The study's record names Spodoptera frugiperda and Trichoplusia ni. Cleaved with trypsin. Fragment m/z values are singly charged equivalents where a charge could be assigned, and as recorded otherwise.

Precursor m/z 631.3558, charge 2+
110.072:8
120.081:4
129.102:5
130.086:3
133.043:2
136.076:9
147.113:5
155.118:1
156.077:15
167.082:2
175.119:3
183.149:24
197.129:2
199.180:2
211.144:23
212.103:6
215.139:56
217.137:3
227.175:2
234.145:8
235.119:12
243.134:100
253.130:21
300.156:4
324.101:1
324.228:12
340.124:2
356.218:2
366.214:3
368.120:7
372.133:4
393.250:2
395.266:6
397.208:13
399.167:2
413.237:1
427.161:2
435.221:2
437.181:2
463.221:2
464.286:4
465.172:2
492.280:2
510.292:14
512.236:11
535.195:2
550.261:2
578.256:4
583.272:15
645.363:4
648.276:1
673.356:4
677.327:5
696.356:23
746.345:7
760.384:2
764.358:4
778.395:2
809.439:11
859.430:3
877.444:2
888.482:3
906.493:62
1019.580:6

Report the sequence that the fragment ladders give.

At charge 2+, a precursor m/z of 631.3558 gives a neutral mass of 1260.697 Da.

y ladder, starting at 19.018 for water plus a proton, read from the C-terminus:
y1 147.113: +128.095 = K
y2 234.145: +87.032 = S
y3 397.208: +163.063 = Y
y4 512.236: +115.028 = D
y5 583.272: +71.036 = A
y6 696.356: +113.084 = L/I
y7 809.439: +113.083 = L/I
y8 906.493: +97.054 = P
y9 1019.580: +113.087 = L/I
MH+ exceeds the last y ion by 242.12, corresponding to a gap that fits E + L/I, or K + N (order open)

b series read N-terminus first; origin at a proton (1.007):
b2 243.134: +242.127 = a gap that fits E + L/I, or K + N (order open)
b3 356.218: +113.084 = L/I

Putting the steps together: <gap 242.127>LPLLADYSK. This is not a full sequence. Mass does not tell L from I, so L stands for either.

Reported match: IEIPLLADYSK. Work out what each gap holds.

IE weighs 242.127, for the gap of 242.127.
Calculated mass 1260.697 Da; observed 1260.697 Da.

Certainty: almost certain, 99%
Peaks accounted for:
y1-H2O 129.102
y1-NH3 130.086
immonium Y 136.076
y1 147.113
int(IP-CO) 183.149
int(LL-CO) 199.180
int(IP) 211.144
a2 215.139
int(LL) 227.175
y2 234.145
b2 243.134
int(LAD) 300.156
int(IPL) 324.228
b3 356.218
int(PLLA) 395.266
y3 397.208
int(LLAD) 413.237
int(LADY) 463.221
y9++ 510.292
y4 512.236
y5 583.272
int(PLLADY) 673.356
y6 696.356
y7 809.439
y8-H2O 888.482
y8 906.493
y9 1019.580